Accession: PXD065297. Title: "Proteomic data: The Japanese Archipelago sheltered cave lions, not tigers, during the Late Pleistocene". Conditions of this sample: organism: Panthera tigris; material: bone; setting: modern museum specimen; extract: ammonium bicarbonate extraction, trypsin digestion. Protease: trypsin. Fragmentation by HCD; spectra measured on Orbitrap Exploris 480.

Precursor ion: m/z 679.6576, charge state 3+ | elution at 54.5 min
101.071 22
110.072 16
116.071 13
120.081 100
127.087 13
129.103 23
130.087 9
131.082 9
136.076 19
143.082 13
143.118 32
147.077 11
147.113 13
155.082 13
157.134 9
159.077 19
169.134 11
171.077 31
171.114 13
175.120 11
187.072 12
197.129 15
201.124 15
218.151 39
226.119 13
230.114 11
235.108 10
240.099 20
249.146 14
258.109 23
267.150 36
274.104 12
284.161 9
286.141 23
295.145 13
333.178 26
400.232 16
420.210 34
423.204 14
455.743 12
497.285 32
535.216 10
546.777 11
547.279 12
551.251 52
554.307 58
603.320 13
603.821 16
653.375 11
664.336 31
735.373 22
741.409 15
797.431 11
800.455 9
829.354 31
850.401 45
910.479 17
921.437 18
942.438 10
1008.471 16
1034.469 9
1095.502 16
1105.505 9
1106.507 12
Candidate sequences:
#1 FFQSFGDLSSADAIMSN[+0.9840]AK - 90%
Elemental formula: C90H133N21O31S; Theoretical neutral mass: 2035.9197 Da; Precursor mass error: +15.3 ppm; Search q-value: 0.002; Order not shown by the fragments: S4-D7
Annotation: 101.071 Q immonium, 120.081 F immonium, 129.103 y1-H2O, 130.087 y1-NH3, 131.082 internal SA-CO, 147.113 y1, 159.077 internal SA, 187.072 internal AD, 201.124 y2-NH3, 218.151 y2, 235.108 internal SF, 258.109 internal ADA, 267.150 a2, 274.104 internal SAD, 286.141 internal GDL, 295.145 b2, 333.178 y3, 420.210 y4, 423.204 b3, 551.251 y5, 664.336 y6, 735.373 y7, 829.354 b7, 850.401 y8, 921.437 y9, 942.438 b8, 1008.471 y10, 1095.502 y11